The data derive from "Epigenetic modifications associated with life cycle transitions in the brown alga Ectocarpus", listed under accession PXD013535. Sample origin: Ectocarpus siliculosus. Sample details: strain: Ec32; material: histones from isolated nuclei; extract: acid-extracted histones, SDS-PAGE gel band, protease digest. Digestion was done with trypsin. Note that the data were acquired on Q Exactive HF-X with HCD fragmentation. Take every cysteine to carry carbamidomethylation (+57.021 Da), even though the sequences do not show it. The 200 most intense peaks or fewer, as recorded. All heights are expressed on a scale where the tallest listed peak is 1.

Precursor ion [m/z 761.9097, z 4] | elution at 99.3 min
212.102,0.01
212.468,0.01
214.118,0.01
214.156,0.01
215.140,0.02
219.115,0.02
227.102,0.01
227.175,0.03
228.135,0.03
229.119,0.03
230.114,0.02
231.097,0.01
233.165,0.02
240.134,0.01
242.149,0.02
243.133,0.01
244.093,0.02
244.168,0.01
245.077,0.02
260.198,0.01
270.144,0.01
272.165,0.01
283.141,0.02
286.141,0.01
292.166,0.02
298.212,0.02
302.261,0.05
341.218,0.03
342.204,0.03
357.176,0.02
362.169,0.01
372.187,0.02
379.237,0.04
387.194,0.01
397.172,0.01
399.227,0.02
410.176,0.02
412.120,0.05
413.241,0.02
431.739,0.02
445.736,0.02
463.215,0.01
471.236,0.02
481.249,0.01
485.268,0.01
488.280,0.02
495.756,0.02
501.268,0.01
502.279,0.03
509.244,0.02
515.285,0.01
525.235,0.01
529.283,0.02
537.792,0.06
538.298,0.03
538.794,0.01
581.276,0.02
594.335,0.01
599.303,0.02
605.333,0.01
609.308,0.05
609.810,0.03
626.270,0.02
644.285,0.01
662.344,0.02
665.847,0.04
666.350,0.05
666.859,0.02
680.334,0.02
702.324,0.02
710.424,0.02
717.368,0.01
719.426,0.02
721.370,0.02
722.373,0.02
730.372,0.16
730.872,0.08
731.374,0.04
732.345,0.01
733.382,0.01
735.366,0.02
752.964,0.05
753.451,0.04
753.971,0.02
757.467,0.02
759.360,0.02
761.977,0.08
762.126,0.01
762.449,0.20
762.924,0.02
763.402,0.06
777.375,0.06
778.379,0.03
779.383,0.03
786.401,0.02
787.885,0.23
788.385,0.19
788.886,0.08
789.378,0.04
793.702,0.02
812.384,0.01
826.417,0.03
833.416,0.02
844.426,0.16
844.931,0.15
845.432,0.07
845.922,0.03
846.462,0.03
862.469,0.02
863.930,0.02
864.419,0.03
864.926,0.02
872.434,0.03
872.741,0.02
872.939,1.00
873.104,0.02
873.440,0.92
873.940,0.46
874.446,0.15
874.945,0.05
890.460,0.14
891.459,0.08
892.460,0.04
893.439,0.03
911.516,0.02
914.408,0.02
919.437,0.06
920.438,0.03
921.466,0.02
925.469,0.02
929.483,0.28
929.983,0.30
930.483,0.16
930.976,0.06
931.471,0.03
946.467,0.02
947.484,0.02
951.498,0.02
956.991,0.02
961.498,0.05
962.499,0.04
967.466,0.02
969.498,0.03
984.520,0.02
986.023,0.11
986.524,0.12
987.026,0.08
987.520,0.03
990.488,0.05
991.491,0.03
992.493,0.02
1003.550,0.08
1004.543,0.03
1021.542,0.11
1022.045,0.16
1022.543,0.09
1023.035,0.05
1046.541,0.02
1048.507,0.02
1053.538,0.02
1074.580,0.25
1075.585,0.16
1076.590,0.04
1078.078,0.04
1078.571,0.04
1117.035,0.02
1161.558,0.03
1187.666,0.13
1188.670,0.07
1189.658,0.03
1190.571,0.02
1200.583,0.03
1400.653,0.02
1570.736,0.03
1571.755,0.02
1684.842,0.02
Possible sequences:
* YKELQDIIAILGIDELSEEDRLVVDR, 0.99
Mods: none
Molecular formula: C134H222N34O46
Calculated mass: 3043.6077 Da
Bond coverage: 16 of 25
Precursor neutral mass: 3043.610 Da
Marked peaks:
- 214.156: int LQ-CO
- 215.140: int EL-CO
- 227.175: int II
- 229.119: int DI
- 242.149: int LQ
- 243.133: int EL
- 244.093: int QD
- 245.077: int DE
- 286.141: int GID
- 292.166: b2
- 298.212: int IIA
- 342.204: int DII
- 357.176: int LQD
- 372.187: y3-NH3
- 379.237: y6²⁺
- 413.241: int DIIA
- 445.736: b7²⁺
- 488.280: y4
- 501.268: y8²⁺
- 502.279: b8²⁺
- 529.283: b9-NH3²⁺
- 537.792: b9²⁺
- 538.298: b9²⁺ isotope
- 594.335: b10²⁺
- 609.308: y10²⁺
- 609.810: y10²⁺ isotope
- 662.344: b5
- 665.847: y11²⁺
- 666.350: y11²⁺ isotope
- 721.370: y12-H2O²⁺
- 730.372: y12²⁺
- 730.872: y12²⁺ isotope
- 731.374: y12²⁺ 2nd isotope
- 757.467: y6
- 759.360: b6-H2O
- 777.375: b6
- 778.379: b6 isotope
- 787.885: y13²⁺
- 788.385: y13²⁺ isotope
- 788.886: y13²⁺ 2nd isotope
- 844.426: y14²⁺
- 844.931: y14²⁺ isotope
- 845.432: y14²⁺ 2nd isotope
- 862.469: a7
- 863.930: y15-H2O²⁺
- 864.419: y15-NH3²⁺
- 864.926: y15-NH3²⁺ isotope
- 872.939: y15²⁺
- 873.440: y15²⁺ isotope
- 873.940: y15²⁺ 2nd isotope
- 874.446: y15²⁺ 3rd isotope
- 890.460: b7
- 891.459: b7 isotope
- 892.460: b7 2nd isotope
- 929.483: y16²⁺
- 929.983: y16²⁺ isotope
- 930.483: y16²⁺ 2nd isotope
- 986.023: y17²⁺
- 986.524: y17²⁺ isotope
- 987.026: y17²⁺ 2nd isotope
- 987.520: y17²⁺ 3rd isotope
- 1003.550: b8
- 1021.542: y18²⁺
- 1022.045: y18²⁺ isotope
- 1022.543: y18²⁺ 2nd isotope
- 1074.580: b9
- 1075.585: b9 isotope
- 1076.590: b9 2nd isotope
- 1078.078: y19²⁺
- 1078.571: y19²⁺ isotope
- 1187.666: b10
- 1188.670: b10 isotope
- 1200.583: y10-NH3